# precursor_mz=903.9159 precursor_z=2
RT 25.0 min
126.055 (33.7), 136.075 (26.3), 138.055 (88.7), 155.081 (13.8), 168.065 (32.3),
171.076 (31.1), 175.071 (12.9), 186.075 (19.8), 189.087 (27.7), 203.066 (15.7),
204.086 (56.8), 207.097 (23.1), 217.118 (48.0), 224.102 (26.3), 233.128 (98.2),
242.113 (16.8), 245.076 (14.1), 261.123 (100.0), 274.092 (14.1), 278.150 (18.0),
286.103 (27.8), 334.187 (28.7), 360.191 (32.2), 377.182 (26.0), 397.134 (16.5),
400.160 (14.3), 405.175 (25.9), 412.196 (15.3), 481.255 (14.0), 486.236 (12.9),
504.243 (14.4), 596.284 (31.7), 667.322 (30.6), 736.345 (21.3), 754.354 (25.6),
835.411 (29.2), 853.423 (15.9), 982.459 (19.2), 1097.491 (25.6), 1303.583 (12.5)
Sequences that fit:
- GSPYVPVHFDASVEDST 80%
Measured neutral mass: 1805.817 Da
Fragment annotation: 189.087: y2-H2O, 136.075: imm. Y, 224.102: b3-H2O, 377.182: a4, 405.175: b4, 207.097: y2, 242.113: b3, 504.243: b5, 486.236: b5-H2O, 1303.583: y12

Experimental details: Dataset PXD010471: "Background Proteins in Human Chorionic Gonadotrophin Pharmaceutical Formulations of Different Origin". The biological source of the sample is Homo sapiens. Protease used: trypsin. Instrument and fragmentation method: Q Exactive, HCD.